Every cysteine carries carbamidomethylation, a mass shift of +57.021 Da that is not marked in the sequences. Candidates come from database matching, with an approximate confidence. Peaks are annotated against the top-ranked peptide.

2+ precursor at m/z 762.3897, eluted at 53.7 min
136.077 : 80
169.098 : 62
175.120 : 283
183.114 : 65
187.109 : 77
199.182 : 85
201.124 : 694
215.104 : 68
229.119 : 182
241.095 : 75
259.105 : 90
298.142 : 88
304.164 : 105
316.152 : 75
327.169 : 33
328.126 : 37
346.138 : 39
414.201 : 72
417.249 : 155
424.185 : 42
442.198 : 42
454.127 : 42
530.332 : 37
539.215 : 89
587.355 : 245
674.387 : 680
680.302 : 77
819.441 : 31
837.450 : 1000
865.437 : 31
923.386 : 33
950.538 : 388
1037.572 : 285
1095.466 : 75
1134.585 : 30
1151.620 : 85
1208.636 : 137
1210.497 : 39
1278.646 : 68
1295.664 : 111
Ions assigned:
y1 175.120
y2 304.164
y3 417.249
y4 530.332
y5 587.355
y6 674.387
y7 837.450
y8 950.538
y9 1037.572
y10 1151.620
y11 1208.636
y12 1295.664
b2 229.119
b3 316.152
y7-H2O 819.441
y10-NH3 1134.585
y12-NH3 1278.646
b3-H2O 298.142
a2 201.124
int(SGN-H2O) 241.095
int(SGN) 259.105
int(SGNS) 346.138
imm. Y 136.077
Likeliest peptide: DLSGNSLYSGLLER (confident)
Theoretical neutral mass: 1522.7627 Da
Intensity explained: 84%
Cleavages seen: 12 of 13
From protein: Transforming growth factor beta activator LRRC32 (LRRC32, Q14392)
Stretches of unproven order: D1-L2

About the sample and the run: Species of origin: Homo sapiens. The technique used to fragment the peptides was HCD.